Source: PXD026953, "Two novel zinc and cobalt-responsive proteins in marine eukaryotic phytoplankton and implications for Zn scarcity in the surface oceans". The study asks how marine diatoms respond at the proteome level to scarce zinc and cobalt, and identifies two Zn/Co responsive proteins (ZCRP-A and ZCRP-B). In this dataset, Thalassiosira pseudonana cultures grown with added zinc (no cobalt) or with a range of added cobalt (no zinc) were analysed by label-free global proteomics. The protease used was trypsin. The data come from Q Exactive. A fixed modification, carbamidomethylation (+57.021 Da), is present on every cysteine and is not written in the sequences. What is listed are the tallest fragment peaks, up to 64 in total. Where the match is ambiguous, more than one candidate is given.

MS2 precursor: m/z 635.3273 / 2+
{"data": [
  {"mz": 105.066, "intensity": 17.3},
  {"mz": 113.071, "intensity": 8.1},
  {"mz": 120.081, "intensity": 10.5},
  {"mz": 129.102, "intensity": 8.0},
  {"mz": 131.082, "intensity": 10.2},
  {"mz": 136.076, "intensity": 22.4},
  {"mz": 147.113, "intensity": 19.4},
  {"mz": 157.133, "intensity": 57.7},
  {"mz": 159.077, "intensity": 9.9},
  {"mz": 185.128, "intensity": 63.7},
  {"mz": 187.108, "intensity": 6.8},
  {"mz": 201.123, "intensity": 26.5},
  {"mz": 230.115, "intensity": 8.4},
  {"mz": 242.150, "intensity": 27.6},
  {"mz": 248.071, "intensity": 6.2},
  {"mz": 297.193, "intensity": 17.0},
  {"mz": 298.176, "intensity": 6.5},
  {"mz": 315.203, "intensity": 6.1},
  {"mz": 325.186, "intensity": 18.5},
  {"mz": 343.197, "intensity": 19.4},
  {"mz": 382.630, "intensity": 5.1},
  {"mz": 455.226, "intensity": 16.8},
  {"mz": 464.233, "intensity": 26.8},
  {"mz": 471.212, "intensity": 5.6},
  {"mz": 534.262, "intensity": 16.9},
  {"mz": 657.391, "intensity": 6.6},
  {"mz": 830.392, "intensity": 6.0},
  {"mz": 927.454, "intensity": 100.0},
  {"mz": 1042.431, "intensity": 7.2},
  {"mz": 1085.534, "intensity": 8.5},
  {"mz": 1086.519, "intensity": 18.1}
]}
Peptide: LAGTPGTAQYYK (90%)
Chemical formula: C58H88N14O18; Error: -0.0 ppm; Explained intensity: 76%; Backbone bonds with an ion: 5 of 11; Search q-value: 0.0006; Order not shown by the fragments: L1-A2, G6-Y11
Peak annotations: y1-H2O 129.102; internal GT-CO 131.082; imm(Y) 136.076; y1 147.113; a2 157.133; internal GT 159.077; b2 185.128; internal AGT 230.115; b3 242.150; a4 315.203; b4-H2O 325.186; b4 343.197; y8-H2O^2 455.226; y8^2 464.233; y10-H2O^2 534.262; y7 830.392; y8 927.454; y10 1085.534